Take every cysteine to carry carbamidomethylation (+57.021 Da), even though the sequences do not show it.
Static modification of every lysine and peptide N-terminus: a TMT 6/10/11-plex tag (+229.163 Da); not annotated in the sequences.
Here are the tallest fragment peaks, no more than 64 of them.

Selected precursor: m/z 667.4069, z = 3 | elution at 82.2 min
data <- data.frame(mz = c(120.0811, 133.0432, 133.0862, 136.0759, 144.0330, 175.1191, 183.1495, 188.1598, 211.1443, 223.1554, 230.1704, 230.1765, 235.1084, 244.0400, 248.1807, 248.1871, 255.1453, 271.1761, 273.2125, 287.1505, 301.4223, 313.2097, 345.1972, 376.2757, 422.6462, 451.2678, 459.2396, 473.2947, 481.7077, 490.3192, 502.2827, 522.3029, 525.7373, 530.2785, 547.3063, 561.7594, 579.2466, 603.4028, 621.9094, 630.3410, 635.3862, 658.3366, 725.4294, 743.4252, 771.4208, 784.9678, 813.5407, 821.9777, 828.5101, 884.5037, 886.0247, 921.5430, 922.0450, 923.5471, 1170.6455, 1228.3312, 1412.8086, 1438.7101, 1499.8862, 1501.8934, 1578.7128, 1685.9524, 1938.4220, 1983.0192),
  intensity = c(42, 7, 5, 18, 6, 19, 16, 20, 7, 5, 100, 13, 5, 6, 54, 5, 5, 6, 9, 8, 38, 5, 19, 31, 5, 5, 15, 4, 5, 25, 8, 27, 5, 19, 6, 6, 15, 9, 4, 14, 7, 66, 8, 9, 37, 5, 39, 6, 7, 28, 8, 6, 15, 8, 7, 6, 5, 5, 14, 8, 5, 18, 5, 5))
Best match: DGGAQLLFRPLLNK [firm]
Modifications: only the fixed ones | Elemental formula: C86[13C]8H156N22[15N]2O23 | Intensity explained: 51% | Bond coverage: 10 of 13 | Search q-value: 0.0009 | Species: Mus musculus | Order not shown by the fragments: F8-R9, P10-L11
Labelled peaks:
120.0811,immonium F
230.1704,whole tag
345.1972,b1
376.2757,y1
459.2396,b3
473.2947,y2-NH3
490.3192,y2
502.2827,a4
530.2785,b4
603.4028,y3
630.3410,a5
658.3366,b5
743.4252,a6
771.4208,b6
813.5407,y5
828.5101,y13 2+
884.5037,b7
1170.6455,b9-NH3

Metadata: Species: Mus musculus. Sample details: run type: fraction series; material: hippocampus; time: 12 months of age; extract: RIPA-insoluble fraction (8 M urea, 2% SDS); tmt mix: wild type and N40K transgenic; fraction: 36. Protein digestion was performed with trypsin. Instrument = Q Exactive HF; fragmentation = HCD.